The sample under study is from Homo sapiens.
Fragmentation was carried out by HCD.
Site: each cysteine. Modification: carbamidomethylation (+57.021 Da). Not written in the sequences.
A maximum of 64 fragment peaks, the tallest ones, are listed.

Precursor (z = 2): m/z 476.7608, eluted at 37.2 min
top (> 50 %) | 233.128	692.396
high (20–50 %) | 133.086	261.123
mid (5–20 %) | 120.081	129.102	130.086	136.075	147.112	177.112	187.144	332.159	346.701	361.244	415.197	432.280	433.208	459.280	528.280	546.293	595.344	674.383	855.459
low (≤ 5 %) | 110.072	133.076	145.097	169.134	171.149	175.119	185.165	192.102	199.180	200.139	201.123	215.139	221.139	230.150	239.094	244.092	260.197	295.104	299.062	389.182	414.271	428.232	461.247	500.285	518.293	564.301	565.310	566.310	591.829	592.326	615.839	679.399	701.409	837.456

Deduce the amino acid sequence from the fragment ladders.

The precursor has m/z 476.7608 and charge 2+, which gives a neutral mass of 951.507 Da.

y ladder from the C-terminus, baseline water + proton = 19.018:
y1 147.112: +128.094 = K
y2 260.197: +113.085 = L/I
y3 361.244: +101.047 = T
y4 432.280: +71.036 = A
y5 595.344: +163.064 = Y
y6 692.396: +97.052 = P
y7 855.459: +163.063 = Y
Difference between MH+ and the last y ion: 97.06 = P

Answer: the peptide is PYPYATLK, with calculated mass 951.507 Da. Caveat: nothing in these steps tells L from I.

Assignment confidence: 99%
Peak assignments:
129.102 → y1-H2O
130.086 → y1-NH3
136.075 → immonium Y
147.112 → y1
187.144 → internal TL-CO
215.139 → internal TL
233.128 → a2
260.197 → y2
261.123 → b2
332.159 → internal PYA
346.701 → y6++
361.244 → y3
414.271 → y4-H2O
428.232 → y7++
432.280 → y4
433.208 → internal PYAT
546.293 → internal PYATL
595.344 → y5
674.383 → y6-H2O
692.396 → y6
837.456 → y7-H2O
855.459 → y7